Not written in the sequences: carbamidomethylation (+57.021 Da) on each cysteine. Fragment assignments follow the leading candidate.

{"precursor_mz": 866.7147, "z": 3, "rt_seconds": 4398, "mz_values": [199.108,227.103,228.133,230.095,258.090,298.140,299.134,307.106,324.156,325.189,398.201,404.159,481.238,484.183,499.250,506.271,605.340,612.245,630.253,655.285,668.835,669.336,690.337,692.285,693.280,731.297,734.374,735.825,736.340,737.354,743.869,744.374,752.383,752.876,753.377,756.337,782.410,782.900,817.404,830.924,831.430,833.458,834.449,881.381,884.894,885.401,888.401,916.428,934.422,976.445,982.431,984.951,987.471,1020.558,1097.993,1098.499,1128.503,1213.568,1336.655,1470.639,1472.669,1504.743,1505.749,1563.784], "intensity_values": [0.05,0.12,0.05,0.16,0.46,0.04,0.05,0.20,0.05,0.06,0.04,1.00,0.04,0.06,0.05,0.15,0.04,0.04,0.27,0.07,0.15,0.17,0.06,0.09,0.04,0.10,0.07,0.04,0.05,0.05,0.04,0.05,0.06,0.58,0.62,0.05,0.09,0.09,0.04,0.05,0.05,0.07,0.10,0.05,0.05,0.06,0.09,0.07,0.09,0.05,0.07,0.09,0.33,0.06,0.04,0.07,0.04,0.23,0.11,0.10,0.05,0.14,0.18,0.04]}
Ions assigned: 298.14 b(3), 299.13 int. PSN, 307.11 y(2), 324.16 int. PEP, 398.20 int. PSNV, 404.16 y(3), 484.18 int. PEPC, 499.25 int. PSNVT, 612.25 y(5)-H2O, 630.25 y(5), 655.29 int. PCPSNV, 690.34 int. PCHPVV, 692.29 b(6), 731.30 y(6), 735.83 b(13)²⁺, 884.89 b(16)²⁺, 885.40 b(16)²⁺ isotope, 888.40 b(8), 934.42 b(17)²⁺, 976.45 b(18)-NH3²⁺, 984.95 b(18)²⁺, 987.47 b(9), 1097.99 b(20)²⁺, 1098.50 b(20)²⁺ isotope, 1128.50 y(10), 1213.57 b(11), 1470.64 b(13)
Plausible peptides: {"APEPCHPVVPEPCPSNVTPEPCQ": 0.99}
Theoretical neutral mass: 2597.1349 Da
Mass error: -4.8 ppm
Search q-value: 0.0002
Measured neutral mass: 2597.122 Da
Specificity: one end was not made by the enzyme
Stretches of unproven order: A1-E3, P4-H6, P7-V8, P10-E11, P12-C13, P14-N16, P19-E20, C22-Q23

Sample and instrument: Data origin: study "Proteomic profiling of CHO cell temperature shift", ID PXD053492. The sample is from Cricetulus griseus. Digestion enzyme: trypsin. Instrument and fragmentation method: Orbitrap Eclipse, HCD.